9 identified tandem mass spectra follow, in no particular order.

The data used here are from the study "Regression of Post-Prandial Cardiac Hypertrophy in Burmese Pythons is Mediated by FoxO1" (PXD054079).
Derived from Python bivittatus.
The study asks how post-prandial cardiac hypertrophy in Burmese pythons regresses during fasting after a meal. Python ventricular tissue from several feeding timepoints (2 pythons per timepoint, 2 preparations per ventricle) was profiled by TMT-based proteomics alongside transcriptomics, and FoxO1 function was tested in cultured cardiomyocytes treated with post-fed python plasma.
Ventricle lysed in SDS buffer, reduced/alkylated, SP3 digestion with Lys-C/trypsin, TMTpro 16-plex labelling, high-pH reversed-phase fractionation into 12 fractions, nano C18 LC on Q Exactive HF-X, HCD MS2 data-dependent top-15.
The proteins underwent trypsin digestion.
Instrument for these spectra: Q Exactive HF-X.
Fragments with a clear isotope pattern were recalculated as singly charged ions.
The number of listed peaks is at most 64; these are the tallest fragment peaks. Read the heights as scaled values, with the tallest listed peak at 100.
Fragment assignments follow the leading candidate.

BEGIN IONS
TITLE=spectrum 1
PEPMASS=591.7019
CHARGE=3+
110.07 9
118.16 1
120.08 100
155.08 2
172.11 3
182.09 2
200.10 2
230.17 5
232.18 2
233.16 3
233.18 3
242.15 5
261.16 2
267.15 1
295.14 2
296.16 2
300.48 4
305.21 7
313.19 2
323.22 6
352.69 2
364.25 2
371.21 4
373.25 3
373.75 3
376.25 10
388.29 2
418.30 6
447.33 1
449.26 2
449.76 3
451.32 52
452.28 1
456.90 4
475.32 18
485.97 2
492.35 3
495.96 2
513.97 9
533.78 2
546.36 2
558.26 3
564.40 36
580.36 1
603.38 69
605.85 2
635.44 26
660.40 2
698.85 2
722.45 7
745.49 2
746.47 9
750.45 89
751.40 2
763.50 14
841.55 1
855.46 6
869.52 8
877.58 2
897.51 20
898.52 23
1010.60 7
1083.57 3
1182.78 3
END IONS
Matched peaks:
120.08: F immonium
172.11: int(QA-CO)
200.10: int(QA)
233.16: int(FI-CO)
242.15: int(IQ)
261.16: int(FI)
267.15: int(FF-CO)
295.14: int(FF)
305.21: intact tag
313.19: int(IQA)
376.25: b1
447.33: a2
451.32: y1
475.32: b2
564.40: y2
603.38: b3
635.44: y3
722.45: a4
745.49: y4-H2O
746.47: y4-NH3
750.45: b4
763.50: y4
869.52: a5
897.51: b5
1010.60: b6
Best candidate: (tmtpro)-AVQFFIQALK(tmtpro)
Posterior probability: 99%
Modified residues: a TMTpro tag on the N-terminus and a TMTpro tag on K10
Precursor error: -0.4 ppm
Protein: DnaJ homolog subfamily C member 7 (DNAJC7, A0A9F2QC32)
Protein positions: 242-251
Organism: Python bivittatus
Order not fixed by the main ion series: none

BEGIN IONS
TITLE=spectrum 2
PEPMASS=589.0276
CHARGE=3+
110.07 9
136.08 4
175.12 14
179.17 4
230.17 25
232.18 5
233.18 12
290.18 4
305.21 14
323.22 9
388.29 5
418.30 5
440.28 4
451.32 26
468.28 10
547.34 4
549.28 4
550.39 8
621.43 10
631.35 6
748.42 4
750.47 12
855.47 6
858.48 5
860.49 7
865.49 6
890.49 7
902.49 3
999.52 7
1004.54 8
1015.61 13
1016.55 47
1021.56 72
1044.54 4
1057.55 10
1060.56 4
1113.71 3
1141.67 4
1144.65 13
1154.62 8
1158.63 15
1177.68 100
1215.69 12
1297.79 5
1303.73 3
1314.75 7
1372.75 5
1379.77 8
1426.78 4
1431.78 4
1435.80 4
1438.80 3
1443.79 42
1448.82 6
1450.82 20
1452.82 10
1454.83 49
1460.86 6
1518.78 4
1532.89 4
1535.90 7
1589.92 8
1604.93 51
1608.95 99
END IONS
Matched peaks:
136.08: Y immonium
305.21: intact tag
440.28: a1
451.32: y1
468.28: b1
550.39: y2
621.43: y3
750.47: y4
865.49: y5
1015.61: b3
1144.65: b4
1215.69: b5
1297.79: y6
1314.75: b6
Best candidate: (tmtpro)-YK(tmtpro)DEAVK(tmtpro)
Posterior probability: 90%
Modified residues: a TMTpro tag on the N-terminus, a TMTpro tag on K2 and a TMTpro tag on K7
Precursor error: +0.4 ppm
Protein: Nebulette isoform X1 (NEBL, A0A9F2NVJ8)
Protein positions: 595-601
Organism: Python bivittatus
Order not fixed by the main ion series: none

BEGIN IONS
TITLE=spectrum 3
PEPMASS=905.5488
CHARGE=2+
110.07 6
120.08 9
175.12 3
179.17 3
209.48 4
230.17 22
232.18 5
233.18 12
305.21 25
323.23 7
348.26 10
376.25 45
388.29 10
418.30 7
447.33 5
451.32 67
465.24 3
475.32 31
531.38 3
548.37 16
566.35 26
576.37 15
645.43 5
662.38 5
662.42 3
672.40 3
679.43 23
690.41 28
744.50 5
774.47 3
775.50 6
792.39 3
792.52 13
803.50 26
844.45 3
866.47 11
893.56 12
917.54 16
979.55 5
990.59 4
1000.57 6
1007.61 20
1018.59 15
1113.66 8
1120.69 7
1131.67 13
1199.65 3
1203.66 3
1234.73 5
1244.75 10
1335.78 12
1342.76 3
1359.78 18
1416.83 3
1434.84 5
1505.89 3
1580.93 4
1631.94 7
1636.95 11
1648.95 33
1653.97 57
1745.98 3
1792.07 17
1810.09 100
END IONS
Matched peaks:
305.21: intact tag
348.26: a1
376.25: b1
447.33: a2
451.32: y1
475.32: b2
548.37: a3
566.35: y2
576.37: b3
662.42: a4
672.40: b4-H2O
679.43: y3
690.41: b4
775.50: a5
792.52: y4
803.50: b5
893.56: y5
917.54: b6
990.59: y6-NH3
1000.57: b7-H2O
1007.61: y6
1018.59: b7
1113.66: b8-H2O
1120.69: y7
1131.67: b8
1234.73: y8
1244.75: b9
1335.78: y9
1342.76: b10-NH3
1359.78: b10
1416.83: y10-H2O
1434.84: y10
1810.09: parent
Best candidate: (tmtpro)-AVTNINTLLDK(tmtpro)
Posterior probability: 99%
Modified residues: a TMTpro tag on the N-terminus and a TMTpro tag on K11
Precursor error: -1.5 ppm
Protein: E3 ubiquitin-protein ligase UBR4 (UBR4, A0A9F5IM08)
Protein positions: 3626-3636
Organism: Python bivittatus
Order not fixed by the main ion series: none

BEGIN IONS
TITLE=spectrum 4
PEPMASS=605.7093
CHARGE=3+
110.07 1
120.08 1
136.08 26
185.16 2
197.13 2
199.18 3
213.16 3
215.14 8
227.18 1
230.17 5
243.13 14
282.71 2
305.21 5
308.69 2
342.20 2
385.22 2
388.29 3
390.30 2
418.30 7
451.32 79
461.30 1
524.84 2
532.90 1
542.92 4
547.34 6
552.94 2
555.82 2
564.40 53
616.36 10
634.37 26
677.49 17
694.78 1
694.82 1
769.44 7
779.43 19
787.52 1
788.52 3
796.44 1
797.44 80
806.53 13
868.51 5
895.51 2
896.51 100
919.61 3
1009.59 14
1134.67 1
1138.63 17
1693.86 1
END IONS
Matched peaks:
136.08: Y immonium
185.16: int(VI-CO)
199.18: int(LL-CO)
213.16: int(VI)
215.14: int(IE-CO)
227.18: int(LL)
243.13: int(IE)
282.71: y2^2
305.21: intact tag
342.20: int(VIE)
390.30: a1
418.30: b1
451.32: y1
547.34: b2
564.40: y2
616.36: b3-H2O
634.37: b3
677.49: y3
769.44: a4
779.43: b4-H2O
788.52: y4-H2O
797.44: b4
806.53: y4
868.51: a5
896.51: b5
919.61: y5
1009.59: b6
1138.63: b7
Best candidate: (tmtpro)-IESYVIELLK(tmtpro)
Posterior probability: 99%
Modified residues: a TMTpro tag on the N-terminus and a TMTpro tag on K10
Precursor error: +0.6 ppm
Protein: Titin (TTN, A0A9F5I8Y1)
Protein positions: 13307-13316
Organism: Python bivittatus
Order not fixed by the main ion series: none

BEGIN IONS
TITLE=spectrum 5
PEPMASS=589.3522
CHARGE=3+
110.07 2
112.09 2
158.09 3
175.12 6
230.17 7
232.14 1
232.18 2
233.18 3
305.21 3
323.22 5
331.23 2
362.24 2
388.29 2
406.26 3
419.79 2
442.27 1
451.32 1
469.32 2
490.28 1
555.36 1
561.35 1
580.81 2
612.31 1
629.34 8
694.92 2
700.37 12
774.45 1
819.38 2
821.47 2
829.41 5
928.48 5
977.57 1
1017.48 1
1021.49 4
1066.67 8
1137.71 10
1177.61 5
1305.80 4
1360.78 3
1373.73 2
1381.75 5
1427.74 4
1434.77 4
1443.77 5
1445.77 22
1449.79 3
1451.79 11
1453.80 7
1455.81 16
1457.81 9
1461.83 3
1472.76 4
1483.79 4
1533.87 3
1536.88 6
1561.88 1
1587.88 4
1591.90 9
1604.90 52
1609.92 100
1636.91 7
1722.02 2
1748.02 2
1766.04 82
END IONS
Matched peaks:
112.09: R-NH3 immonium
158.09: y1-NH3
175.12: y1
232.14: y2
305.21: intact tag
406.26: b1
419.79: b2^2
469.32: b3^2
612.31: y6-NH3
629.34: y6
694.92: b8-H2O^2
700.37: y7
829.41: y8
928.48: y9
1066.67: b4
1137.71: b5
1305.80: b7
1360.78: y10
1766.04: parent
Best candidate: (tmtpro)-TK(tmtpro)VEAPATQGR
Posterior probability: 90%
Modified residues: a TMTpro tag on the N-terminus and a TMTpro tag on K2
Precursor error: +0.3 ppm
Protein: PGC-1 and ERR-induced regulator in muscle protein 1 (PERM1, A0A9F2R8S9)
Protein positions: 161-171
Organism: Python bivittatus
Order not fixed by the main ion series: P6-A7, T8-Q9

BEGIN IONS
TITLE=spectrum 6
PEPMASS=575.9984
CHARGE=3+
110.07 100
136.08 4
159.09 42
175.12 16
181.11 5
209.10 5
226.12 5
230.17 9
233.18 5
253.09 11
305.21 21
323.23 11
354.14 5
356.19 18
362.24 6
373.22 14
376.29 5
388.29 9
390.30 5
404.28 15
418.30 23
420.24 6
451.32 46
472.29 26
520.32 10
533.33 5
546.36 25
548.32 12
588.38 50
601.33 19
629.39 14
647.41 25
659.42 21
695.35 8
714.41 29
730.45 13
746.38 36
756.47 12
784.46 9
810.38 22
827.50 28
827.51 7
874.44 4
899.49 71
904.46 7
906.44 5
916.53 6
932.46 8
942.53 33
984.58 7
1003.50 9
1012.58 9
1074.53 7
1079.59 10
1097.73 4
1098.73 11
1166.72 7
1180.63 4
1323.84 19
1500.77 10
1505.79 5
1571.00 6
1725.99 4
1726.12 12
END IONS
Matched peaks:
110.07: H immonium
175.12: y1
253.09: int(HD)
305.21: intact tag
354.14: int(THD)
356.19: y3-NH3
373.22: y3
390.30: a1
418.30: b1
472.29: y4
546.36: b2
601.33: y5
629.39: b3-H2O
647.41: b3
714.41: y6
756.47: a4
784.46: b4
827.50: y7
899.49: b5
942.53: y8
984.58: a6
1012.58: b6
1079.59: y9
1180.63: y10
1725.99: parent
Best candidate: (tmtpro)-LQTHDIIEVPTR
Posterior probability: 99%
Modified residues: a TMTpro tag on the N-terminus
Precursor error: -0.7 ppm
Protein: WASH complex subunit 5 (WASHC5, A0A9F2WJH1)
Protein positions: 643-654
Organism: Python bivittatus
Order not fixed by the main ion series: P10-T11

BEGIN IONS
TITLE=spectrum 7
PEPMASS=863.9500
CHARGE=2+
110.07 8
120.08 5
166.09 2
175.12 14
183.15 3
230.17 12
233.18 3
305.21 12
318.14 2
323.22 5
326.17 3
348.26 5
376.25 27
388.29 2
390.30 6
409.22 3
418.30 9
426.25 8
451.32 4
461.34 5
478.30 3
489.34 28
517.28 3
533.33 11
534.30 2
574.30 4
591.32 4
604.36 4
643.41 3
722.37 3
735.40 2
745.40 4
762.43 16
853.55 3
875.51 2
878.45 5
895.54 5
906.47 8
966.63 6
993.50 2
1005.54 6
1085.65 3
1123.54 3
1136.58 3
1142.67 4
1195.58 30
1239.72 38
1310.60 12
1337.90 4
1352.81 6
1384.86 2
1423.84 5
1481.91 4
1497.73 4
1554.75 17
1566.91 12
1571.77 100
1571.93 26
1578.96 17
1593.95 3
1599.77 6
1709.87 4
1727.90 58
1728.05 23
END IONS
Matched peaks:
175.12: y1
305.21: intact tag
390.30: a1
418.30: b1
517.28: y4-NH3
533.33: b2
534.30: y4
574.30: y5-NH3
591.32: y5
604.36: b3
722.37: y6
735.40: b4
878.45: y8
906.47: b6
1005.54: b7
1123.54: y10
1136.58: b8
Best candidate: (tmtpro)-IDAMNGVMGPYVR
Posterior probability: 90%
Modified residues: a TMTpro tag on the N-terminus
Precursor error: -0.7 ppm
Protein: Phosphoglucomutase-like protein 5 (PGM5, A0A9F2WHC1)
Protein positions: 227-239
Organism: Python bivittatus
Order not fixed by the main ion series: P10-V12

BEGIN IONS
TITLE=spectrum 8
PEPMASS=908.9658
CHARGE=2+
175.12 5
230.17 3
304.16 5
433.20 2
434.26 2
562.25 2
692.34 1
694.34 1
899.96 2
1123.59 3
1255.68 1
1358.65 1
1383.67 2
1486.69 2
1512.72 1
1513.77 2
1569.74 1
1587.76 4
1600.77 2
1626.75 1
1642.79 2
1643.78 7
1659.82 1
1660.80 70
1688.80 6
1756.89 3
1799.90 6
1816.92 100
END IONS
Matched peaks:
175.12: y1
304.16: y2
433.20: y3
434.26: b1
562.25: y4
692.34: y8^2
694.34: b3
899.96: parent-H2O^2
1123.59: y6
1255.68: b5
1383.67: y8
1513.77: b7
1816.92: parent
Best candidate: (tmtpro)-EMEK(tmtpro)EEEER
Posterior probability: 90%
Modified residues: a TMTpro tag on the N-terminus and a TMTpro tag on K4
Precursor error: +0.0 ppm
Protein: Troponin I, cardiac muscle (TNNI3, A0A9F2WJI2)
Protein positions: 93-101
Organism: Python bivittatus
Order not fixed by the main ion series: M2-E3, K4-E5

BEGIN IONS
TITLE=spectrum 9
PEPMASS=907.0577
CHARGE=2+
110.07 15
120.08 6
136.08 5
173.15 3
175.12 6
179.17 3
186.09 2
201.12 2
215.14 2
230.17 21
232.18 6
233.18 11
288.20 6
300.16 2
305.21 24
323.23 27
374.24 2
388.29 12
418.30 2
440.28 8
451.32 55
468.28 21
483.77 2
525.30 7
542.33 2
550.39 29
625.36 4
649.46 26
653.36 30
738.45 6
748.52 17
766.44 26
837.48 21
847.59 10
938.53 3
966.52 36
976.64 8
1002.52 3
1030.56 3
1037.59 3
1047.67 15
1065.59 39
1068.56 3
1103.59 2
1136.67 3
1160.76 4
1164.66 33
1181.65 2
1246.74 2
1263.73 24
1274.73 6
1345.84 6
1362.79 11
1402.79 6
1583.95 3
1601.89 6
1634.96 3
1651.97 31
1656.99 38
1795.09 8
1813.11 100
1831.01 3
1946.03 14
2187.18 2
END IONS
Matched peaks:
136.08: Y immonium
186.09: int(GQ)
300.16: int(AEV)
305.21: intact tag
440.28: a1
451.32: y1
468.28: b1
525.30: b2
550.39: y2
625.36: a3
649.46: y3
653.36: b3
738.45: a4
748.52: y4
766.44: b4
837.48: b5
847.59: y5
938.53: a6
966.52: b6
976.64: y6
1037.59: a7
1047.67: y7
1065.59: b7
1136.67: a8
1160.76: y8
1164.66: b8
1263.73: b9
1345.84: y10
1362.79: b10
1813.11: parent
Best candidate: (tmtpro)-YGQIAEVVVVK(tmtpro)
Posterior probability: 99%
Modified residues: a TMTpro tag on the N-terminus and a TMTpro tag on K11
Precursor error: +0.1 ppm
Protein: Cold-inducible RNA-binding protein isoform X1 (CIRBP, A0A9F2WKY0)
Protein positions: 29-39
Organism: Python bivittatus
Order not fixed by the main ion series: none